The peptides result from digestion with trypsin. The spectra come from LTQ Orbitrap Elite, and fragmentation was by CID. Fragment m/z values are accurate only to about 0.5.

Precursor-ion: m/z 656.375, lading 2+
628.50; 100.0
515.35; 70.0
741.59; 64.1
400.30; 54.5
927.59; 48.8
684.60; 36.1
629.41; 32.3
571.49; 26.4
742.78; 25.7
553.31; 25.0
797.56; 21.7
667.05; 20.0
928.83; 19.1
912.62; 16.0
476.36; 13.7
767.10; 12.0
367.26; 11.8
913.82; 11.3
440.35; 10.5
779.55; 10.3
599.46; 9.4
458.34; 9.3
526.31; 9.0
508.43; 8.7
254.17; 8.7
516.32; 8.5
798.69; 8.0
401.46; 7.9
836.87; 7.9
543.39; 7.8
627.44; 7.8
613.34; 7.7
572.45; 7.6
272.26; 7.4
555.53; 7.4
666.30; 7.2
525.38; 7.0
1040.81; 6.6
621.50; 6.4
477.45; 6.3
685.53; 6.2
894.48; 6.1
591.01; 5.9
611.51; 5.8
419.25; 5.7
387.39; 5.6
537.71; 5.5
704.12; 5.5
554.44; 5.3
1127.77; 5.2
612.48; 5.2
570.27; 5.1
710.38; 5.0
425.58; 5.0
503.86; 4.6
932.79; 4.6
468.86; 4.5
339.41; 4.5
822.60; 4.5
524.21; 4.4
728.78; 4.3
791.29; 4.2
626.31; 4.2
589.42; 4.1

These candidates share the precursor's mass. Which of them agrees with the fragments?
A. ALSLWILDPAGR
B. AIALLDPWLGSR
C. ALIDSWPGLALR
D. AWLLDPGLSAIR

Selected: A, ALSLWILDPAGR.

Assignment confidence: 99%
Fragment assignments: 628.50: y6; 515.35: y5; 741.59: y7; 400.30: y4; 927.59: y8; 684.60: b6; 629.41: y6 iso1; 571.49: b5; 742.78: y7 iso1; 553.31: b5-H2O; 797.56: b7; 912.62: b8; 367.26: b4-H2O; 913.82: b8 iso1; 779.55: b7-H2O; 254.17: b3-H2O; 516.32: y5 iso1; 798.69: b7 iso1; 401.46: y4 iso1; 543.39: a5; 572.45: b5 iso1; 272.26: b3; 1040.81: y9; 685.53: b6 iso1; 1127.77: y10